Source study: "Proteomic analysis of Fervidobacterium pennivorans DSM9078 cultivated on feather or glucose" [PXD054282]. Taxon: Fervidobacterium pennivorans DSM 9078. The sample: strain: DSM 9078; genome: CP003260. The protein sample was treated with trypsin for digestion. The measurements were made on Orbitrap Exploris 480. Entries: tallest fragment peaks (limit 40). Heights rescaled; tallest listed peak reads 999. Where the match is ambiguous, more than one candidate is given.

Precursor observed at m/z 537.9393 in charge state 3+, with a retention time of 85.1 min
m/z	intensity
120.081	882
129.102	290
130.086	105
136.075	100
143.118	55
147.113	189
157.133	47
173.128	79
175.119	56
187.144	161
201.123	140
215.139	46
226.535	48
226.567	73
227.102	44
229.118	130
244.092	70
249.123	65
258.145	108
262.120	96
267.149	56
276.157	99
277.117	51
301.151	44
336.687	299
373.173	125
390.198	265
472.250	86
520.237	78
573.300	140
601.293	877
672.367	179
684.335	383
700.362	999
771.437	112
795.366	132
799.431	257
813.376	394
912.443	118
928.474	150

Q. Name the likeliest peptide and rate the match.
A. SLRDEVVEFFNEK [0.99]

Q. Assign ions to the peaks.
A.
147.113: y1
276.157: y2
390.198: y3
684.335: y5
813.376: y6
912.443: y7
201.123: b2
472.250: b4
601.293: b5
301.151: b5(2+)
700.362: b6
799.431: b7
928.474: b8
129.102: y1-H2O
130.086: y1-NH3
258.145: y2-H2O
373.173: y3-NH3
520.237: y4-NH3
795.366: y6-H2O
173.128: a2
573.300: a5
672.367: a6
771.437: a7
229.118: internal EV
244.092: internal NE
249.123: internal EF-CO
262.120: internal FN
277.117: internal EF
120.081: imm F

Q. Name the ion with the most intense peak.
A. Peak at m/z 700.362, assigned b6: the first 6 residues (SLRDEV), charge 1+.

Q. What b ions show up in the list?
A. b2, b4, b5, b6, b7 and b8.

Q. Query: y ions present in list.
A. y1, y2, y3, y5, y6 and y7.